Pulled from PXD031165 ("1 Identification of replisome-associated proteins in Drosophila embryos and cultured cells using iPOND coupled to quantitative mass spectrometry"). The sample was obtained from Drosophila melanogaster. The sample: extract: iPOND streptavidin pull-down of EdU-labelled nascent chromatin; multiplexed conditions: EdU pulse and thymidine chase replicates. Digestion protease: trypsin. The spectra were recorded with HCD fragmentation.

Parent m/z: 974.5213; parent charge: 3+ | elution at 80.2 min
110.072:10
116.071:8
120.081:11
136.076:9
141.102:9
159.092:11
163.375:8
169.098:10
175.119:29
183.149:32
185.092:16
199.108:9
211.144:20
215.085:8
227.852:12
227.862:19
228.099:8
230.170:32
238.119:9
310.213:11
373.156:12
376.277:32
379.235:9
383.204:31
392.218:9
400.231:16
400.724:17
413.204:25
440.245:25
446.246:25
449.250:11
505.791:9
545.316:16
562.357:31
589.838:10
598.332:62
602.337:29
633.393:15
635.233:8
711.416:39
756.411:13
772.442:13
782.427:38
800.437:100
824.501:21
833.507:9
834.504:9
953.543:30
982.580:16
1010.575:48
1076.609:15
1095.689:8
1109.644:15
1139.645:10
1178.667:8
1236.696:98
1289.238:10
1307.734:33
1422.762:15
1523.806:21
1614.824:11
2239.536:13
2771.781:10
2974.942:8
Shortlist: {"(+229.16)-TDVGPTPIVSAMTDAPSVEILPTPQR": "firm"}
Mods: a TMT 6/10/11-plex tag on the N-terminus
Molecular formula: C125[13C]4H214N31[15N]O42S
Error: +0.1 ppm
Intensity explained: 69%
Cleavages seen: 17 of 25
Stretches of unproven order: T1-D2, P5-T6, P7-I8, S10-M12, S17-V18, P22-T23, P24-Q25
Matched peaks:
* 800.44 = b6
* 1236.70 = y11
* 598.33 = y5
* 1010.58 = b8
* 711.42 = y6
* 782.43 = b6-H2O
* 1307.73 = y12
* 230.17 = intact tag
* 183.15 = int. PI-CO
* 383.20 = y3-NH3
* 953.54 = y8
* 175.12 = y1
* 602.34 = b4
* 446.25 = b2
* 413.20 = int. PSVE
* 1523.81 = y14
* 824.50 = y7
* 211.14 = int. PI
* 185.09 = int. PS
* 400.23 = y3
* 545.32 = b3
* 982.58 = a8
* 1109.64 = b9
* 1422.76 = y13
* 772.44 = a6
* 310.21 = int. PIV
* 1614.82 = b14
* 1139.65 = y10
* 169.10 = int. AP
* 141.10 = int. AP-CO
* 199.11 = int. PT
* 1178.67 = b10-H2O